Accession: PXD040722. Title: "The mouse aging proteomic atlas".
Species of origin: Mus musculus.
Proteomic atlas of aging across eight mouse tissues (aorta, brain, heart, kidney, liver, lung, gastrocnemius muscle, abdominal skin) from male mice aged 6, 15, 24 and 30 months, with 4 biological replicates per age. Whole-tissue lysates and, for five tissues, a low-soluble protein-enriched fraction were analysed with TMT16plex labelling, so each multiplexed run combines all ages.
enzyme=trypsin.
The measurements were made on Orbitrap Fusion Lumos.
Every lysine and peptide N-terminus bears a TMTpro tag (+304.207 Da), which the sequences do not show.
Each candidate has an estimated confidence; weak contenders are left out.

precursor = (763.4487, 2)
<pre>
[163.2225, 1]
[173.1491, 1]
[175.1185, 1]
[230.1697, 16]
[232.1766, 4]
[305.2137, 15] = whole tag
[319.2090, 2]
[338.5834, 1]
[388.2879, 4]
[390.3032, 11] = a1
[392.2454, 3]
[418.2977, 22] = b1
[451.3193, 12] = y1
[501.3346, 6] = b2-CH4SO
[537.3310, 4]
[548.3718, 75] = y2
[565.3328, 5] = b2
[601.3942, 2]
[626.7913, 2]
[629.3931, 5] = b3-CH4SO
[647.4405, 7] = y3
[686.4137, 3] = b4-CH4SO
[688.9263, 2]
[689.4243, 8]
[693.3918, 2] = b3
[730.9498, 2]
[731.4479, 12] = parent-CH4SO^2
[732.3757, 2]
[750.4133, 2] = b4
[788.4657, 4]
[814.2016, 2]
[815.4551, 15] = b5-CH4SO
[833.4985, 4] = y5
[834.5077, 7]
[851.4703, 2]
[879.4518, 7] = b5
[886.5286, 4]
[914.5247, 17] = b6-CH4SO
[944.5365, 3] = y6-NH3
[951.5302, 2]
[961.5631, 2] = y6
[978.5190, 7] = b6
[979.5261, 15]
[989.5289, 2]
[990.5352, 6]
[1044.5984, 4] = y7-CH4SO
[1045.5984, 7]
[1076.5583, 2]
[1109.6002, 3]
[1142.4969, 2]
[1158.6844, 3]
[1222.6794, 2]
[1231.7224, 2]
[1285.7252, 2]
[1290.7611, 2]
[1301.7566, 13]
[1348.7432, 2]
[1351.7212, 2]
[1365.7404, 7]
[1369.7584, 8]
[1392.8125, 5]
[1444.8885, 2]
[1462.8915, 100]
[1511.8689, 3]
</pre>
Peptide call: LM[+15.9949]QGEVPK
Reliability: very strong
Close rivals: nothing close
PTMs: oxidation on M2
Formula: C55[13C]14H118N12[15N]4O19S
Mass error: -0.2 ppm
Share of listed intensity explained: 47%
Bond coverage: 7 of 7
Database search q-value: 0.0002
Neutral mass: 1524.883 Da
Order not fixed by the main ion series: none